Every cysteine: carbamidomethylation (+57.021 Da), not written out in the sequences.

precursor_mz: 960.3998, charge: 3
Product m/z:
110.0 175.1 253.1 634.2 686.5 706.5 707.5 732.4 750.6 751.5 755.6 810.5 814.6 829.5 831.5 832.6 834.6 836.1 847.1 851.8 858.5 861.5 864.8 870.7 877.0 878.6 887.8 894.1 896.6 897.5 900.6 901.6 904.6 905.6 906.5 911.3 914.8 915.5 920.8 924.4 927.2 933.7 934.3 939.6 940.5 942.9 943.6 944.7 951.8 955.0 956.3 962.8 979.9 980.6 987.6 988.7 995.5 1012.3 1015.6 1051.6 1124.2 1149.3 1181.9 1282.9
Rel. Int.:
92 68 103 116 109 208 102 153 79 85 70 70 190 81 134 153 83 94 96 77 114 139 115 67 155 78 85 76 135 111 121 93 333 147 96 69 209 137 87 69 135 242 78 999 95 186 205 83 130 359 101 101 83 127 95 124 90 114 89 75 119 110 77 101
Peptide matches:
#1 HDEHDSHHGTNNFYHM[Oxidation]PSHHSPSR (confidence 0.90)
Modified residues: oxidation on M16; Chemical formula: C120H163N43O40S; Theoretical neutral mass: 2878.1763 Da; Backbone bonds with an ion: 8 of 23; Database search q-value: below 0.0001; Protein's organism: Toxoplasma gondii; Precursor neutral mass: 2878.178 Da; Residues whose order the peaks leave open: H1-D2, E3-D5, S6-H7, G9-H15, P17-H19, H20-S23
Labelled peaks:
mz,ion
110.0,Imm-H
175.1,y1
253.1,b2
634.2,b5
858.5,b7
904.6,y8
905.6,y8 isotope
942.9,y16++
988.7,b16++
995.5,b8
1051.6,y9
1149.3,b19++

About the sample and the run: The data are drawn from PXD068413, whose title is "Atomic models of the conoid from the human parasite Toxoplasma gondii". The sample comes from Toxoplasma gondii. The digesting enzyme was trypsin. Run on Orbitrap Eclipse. The fragment scans are low resolution (about ±0.5 m/z).